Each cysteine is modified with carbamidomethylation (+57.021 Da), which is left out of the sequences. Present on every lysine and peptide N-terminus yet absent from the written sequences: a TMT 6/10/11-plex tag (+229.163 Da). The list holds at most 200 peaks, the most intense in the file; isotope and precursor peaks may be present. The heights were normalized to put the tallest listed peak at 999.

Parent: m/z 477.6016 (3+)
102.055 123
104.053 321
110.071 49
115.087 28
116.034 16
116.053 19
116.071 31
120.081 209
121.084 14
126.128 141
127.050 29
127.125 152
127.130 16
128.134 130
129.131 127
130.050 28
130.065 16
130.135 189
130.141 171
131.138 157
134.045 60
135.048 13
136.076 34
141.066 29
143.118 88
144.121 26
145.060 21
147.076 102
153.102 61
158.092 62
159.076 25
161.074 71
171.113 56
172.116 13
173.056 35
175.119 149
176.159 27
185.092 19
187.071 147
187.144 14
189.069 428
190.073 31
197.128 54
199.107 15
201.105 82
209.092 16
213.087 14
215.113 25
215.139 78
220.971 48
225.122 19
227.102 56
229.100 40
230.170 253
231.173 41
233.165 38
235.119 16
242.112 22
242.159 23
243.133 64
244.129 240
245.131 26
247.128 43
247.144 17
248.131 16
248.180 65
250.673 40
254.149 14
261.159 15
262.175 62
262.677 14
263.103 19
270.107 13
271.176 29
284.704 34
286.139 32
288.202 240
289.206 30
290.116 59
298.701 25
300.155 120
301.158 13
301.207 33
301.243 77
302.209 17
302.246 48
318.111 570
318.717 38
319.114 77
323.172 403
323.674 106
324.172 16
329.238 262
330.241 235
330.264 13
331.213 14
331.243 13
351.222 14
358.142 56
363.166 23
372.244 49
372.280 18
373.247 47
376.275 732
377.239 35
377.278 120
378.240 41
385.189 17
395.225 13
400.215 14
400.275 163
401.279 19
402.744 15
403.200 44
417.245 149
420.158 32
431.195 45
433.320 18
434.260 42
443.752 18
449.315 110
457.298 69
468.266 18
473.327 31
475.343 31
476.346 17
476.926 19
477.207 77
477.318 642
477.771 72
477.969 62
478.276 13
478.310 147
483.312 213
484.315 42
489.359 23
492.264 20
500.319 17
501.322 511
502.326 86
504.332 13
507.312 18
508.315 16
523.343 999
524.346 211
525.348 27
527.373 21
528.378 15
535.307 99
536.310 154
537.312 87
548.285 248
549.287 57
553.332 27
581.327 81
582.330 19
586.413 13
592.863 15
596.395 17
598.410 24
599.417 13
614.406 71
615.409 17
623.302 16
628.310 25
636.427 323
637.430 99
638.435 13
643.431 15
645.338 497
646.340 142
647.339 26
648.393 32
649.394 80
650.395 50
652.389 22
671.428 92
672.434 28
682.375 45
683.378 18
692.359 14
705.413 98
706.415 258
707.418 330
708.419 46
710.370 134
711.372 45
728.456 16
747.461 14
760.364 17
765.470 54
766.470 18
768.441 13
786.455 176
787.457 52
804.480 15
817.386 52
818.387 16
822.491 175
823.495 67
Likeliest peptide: VATLGDPMEIR
Estimated confidence: high, 99%
Lower-ranked matches: nothing close
PTMs: only the fixed ones
Theoretical neutral mass: 1429.7802 Da
Intensity explained: 36%
Backbone bonds with an ion: 10 of 10
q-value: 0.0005
Neutral mass: 1429.783 Da
Residues whose order the peaks leave open: none
Ions assigned:
ion	m/z
Imm-E	102.055
Imm-M	104.053
reporter	126.128
reporter	127.125
reporter	127.130
reporter	128.134
reporter	129.131
reporter	130.135
reporter	130.141
reporter	131.138
y1-NH3	158.092
y1	175.119
intact tag	230.170
intact tag isotope	231.173
GDP internal	270.107
y2-NH3	271.176
LGD internal	286.139
y2	288.202
y2 isotope	289.206
a1	301.243
y5 2+	323.172
y5 2+ isotope	323.674
y5 2+ 2nd isotope	324.172
b1	329.238
PME internal	358.142
a2	372.280
y3-NH3	400.215
b2	400.275
b2 isotope	401.279
y3	417.245
a3	473.327
b3-H2O	483.312
b3-H2O isotope	484.315
b3	501.322
b3 isotope	502.326
y4	548.285
y4 isotope	549.287
a4	586.413
b4-H2O	596.395
b4	614.406
b4 isotope	615.409
y5-NH3	628.310
a5	643.431
y5	645.338
y5 isotope	646.340
y5 2nd isotope	647.339
b5	671.428
b5 isotope	672.434
y6	760.364
b6-H2O	768.441
b6	786.455
b6 isotope	787.457
y7	817.386
y7 isotope	818.387

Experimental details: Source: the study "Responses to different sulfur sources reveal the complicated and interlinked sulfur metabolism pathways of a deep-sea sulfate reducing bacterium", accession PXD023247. Sample from Oceanidesulfovibrio marinus. Sample conditions: run type: fraction series; strain: CS1; material: cells. The digesting enzyme was trypsin. Run on Q Exactive Plus, fragmented with HCD.